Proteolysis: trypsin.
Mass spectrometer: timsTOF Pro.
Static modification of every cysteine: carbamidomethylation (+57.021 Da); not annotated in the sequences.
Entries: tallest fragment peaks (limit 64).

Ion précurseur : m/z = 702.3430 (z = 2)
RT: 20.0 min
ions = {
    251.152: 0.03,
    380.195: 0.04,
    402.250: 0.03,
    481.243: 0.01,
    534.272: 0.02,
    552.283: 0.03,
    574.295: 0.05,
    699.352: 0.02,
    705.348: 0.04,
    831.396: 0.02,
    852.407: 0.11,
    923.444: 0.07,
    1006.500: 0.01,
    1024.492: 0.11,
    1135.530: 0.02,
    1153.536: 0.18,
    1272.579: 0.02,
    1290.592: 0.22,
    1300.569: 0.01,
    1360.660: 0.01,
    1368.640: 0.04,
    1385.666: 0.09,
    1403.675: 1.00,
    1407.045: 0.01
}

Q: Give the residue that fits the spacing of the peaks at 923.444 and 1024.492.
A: The distance between the peaks is 101.048, which fits the residue mass of threonine (T), 101.048.

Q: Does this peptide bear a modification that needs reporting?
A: Yes, it has deamidation on N9.

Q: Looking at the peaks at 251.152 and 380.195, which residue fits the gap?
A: They sit 129.043 apart, and that matches glutamate (E) (residue mass 129.043).

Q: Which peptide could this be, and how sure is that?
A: LHETAFMGN[+0.9840]GLGR, 0.95

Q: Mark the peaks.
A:
- b2, 251.15
- b3, 380.20
- y4, 402.25
- b4, 481.24
- b5-H2O, 534.27
- b5, 552.28
- y6, 574.30
- b6, 699.35
- y8, 852.41
- y9, 923.44
- y10, 1024.49
- y11-H2O, 1135.53
- y11, 1153.54
- y12-H2O, 1272.58
- y12, 1290.59
- precursor, 1403.68